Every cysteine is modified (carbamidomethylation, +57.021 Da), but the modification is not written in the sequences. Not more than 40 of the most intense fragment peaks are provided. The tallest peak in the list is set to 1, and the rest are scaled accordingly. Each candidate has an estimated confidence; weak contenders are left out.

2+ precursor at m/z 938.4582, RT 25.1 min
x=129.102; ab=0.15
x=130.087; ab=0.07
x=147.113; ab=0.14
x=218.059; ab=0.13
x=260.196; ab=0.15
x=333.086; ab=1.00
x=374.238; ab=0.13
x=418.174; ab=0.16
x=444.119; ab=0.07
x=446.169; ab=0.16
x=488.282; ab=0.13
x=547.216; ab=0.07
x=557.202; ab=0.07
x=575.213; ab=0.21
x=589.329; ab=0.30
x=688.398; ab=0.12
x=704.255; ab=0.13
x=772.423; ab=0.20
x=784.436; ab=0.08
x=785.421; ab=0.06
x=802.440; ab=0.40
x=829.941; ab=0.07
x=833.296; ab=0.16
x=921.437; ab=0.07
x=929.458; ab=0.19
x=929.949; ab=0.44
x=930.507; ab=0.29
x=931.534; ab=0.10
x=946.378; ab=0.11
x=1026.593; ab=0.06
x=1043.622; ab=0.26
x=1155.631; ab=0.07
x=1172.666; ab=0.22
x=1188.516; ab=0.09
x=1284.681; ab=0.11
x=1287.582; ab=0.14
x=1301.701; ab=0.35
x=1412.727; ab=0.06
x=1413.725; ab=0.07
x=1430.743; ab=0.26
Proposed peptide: CGDLEEELKNVTNNLK
Conf.: 0.99
Molecular formula: C77H130N22O30S
Precursor error: -1.4 ppm
Matched intensity: 92%
From protein: Tropomyosin alpha-4 chain (TPM4, P67936)
Order not shown by the fragments: C1-G2
Marked peaks: 129.102 is y1-H2O+, 130.087 is y1-NH3+, 147.113 is y1+, 218.059 is b2+, 260.196 is y2+, 333.086 is b3+, 374.238 is y3+, 418.174 is a4+, 446.169 is b4+, 488.282 is y4+, 547.216 is a5+, 557.202 is b5-H2O+, 575.213 is b5+, 589.329 is y5+, 688.398 is y6+, 704.255 is b6+, 772.423 is y13++, 784.436 is y7-H2O+, 785.421 is y7-NH3+, 802.440 is y7+, 833.296 is b7+, 929.458 is p-H2O++, 929.949 is p-NH3++, 946.378 is b8+, 1026.593 is y9-NH3+, 1043.622 is y9+, 1155.631 is y10-NH3+, 1172.666 is y10+, 1188.516 is b10+, 1284.681 is y11-NH3+, 1287.582 is b11+, 1301.701 is y11+, 1412.727 is y12-H2O+, 1413.725 is y12-NH3+, 1430.743 is y12+

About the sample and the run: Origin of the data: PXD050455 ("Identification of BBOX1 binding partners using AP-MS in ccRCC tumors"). Sample species: Homo sapiens. Proteins were digested with trypsin. Spectra were acquired by HCD fragmentation; the instrument was Q Exactive HF.